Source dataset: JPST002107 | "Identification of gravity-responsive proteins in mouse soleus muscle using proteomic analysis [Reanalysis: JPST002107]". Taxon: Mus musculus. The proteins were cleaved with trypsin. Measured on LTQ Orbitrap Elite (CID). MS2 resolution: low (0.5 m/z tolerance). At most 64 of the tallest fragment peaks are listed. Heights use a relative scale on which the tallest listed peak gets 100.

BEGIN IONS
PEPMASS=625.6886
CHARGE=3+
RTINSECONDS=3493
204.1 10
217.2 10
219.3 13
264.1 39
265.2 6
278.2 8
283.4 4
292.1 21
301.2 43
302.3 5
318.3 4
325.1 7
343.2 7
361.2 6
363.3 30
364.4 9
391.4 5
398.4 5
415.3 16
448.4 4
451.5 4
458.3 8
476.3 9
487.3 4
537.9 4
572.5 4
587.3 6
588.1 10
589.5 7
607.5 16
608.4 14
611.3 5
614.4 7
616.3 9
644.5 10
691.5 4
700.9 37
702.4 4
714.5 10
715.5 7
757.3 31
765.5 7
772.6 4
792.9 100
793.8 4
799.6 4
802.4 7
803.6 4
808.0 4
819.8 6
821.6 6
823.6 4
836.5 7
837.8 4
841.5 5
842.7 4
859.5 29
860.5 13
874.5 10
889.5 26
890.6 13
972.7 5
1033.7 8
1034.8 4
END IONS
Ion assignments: y3 +ITK 361.2; y4 +P 458.3; y8 836.5; y9(2+) +H 487.3; y10(2+) +T 537.9; y11(2+) +V 587.3; y14(2+) +ILL 757.3; y15(2+) +A 792.9; y16(2+) +Y 874.5; b2 +[Carbamidomethyl]-AY 292.1; b3 +A 363.3; b4 +I 476.3; b6 +LL 702.4; a2 264.1; b3 13C 364.4
Peptide call: [Carbamidomethyl]-AYAILLVTHGPSHPITK
Chance of being right: 80%
Runners-up: none close
Observed mass: 1874.044 Da